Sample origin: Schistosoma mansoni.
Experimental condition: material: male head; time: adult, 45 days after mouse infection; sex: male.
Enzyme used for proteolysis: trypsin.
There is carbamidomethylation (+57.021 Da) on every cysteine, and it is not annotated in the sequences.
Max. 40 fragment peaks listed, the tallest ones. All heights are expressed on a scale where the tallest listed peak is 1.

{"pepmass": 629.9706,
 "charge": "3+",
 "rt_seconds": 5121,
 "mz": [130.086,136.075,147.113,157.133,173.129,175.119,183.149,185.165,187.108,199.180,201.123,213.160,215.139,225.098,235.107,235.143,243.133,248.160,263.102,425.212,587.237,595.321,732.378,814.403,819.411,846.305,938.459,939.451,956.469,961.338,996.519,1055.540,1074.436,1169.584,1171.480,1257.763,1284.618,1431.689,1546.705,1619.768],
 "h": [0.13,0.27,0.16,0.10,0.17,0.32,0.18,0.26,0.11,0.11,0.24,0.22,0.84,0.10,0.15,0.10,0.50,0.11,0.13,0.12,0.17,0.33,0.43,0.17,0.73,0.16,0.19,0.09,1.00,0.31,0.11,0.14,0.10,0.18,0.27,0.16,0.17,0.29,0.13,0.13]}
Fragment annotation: {"y(1) +R": 175.119, "y(3) +SY": 425.212, "y(5) +GI": 595.321, "y(6) +H": 732.378, "y(7) +S": 819.411, "y(8) +H": 956.469, "y(9) +V": 1055.540, "y(10) +N": 1169.584, "y(11) +D": 1284.618, "y(12) +F": 1431.689, "y(13) +D": 1546.705, "b(2) +LE": 243.133, "y(8)-H2O": 938.459, "y(8)-NH3": 939.451, "a(2)": 215.139, "IS-CO internal": 173.129, "IS internal": 201.123, "HS internal": 225.098, "DF-CO internal": 235.107, "DF internal": 263.102, "imm Y": 136.075}
Ranking:
* LEVDFDNVHSHGISYR	firm
PTMs: none
Chemical formula: C83H122N24O27
Calculated mass: 1886.8911 Da
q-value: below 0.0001
From protein: Ig domain-containing protein (C4Q5U5)
Residues whose order the peaks leave open: L1-E2, G12-I13, S14-Y15